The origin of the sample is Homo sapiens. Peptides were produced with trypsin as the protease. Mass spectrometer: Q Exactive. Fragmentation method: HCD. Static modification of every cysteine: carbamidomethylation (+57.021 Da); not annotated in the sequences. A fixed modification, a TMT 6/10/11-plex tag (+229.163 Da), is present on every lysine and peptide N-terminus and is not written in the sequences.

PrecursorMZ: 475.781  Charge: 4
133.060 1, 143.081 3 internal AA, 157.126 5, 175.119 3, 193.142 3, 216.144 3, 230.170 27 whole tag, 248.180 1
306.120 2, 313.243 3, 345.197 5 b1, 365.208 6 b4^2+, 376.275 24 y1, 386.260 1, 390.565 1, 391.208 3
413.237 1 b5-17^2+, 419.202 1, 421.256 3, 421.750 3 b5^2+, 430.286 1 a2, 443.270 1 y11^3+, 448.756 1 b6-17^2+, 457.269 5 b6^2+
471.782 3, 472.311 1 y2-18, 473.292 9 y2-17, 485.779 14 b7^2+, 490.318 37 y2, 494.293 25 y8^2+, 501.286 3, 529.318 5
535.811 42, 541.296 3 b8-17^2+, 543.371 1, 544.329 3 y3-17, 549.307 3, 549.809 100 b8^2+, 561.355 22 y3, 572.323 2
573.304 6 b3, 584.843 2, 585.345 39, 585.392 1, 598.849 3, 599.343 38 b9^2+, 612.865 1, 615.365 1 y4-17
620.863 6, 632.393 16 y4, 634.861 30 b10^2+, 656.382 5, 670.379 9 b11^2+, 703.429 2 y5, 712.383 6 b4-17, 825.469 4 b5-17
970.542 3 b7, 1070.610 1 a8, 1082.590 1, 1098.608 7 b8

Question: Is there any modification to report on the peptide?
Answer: No modifications to list.

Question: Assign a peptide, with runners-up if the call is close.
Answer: DLDRIAGQVAAANK
Match confidence: 0.99

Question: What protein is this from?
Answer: Small ribosomal subunit protein eS19 (RPS19, P39019), residues 130 to 143.

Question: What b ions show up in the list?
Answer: b1, b3, b4, b5, b6, b7, b8, b9, b10 and b11.

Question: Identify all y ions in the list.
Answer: y1, y2, y3, y4, y5, y8 and y11.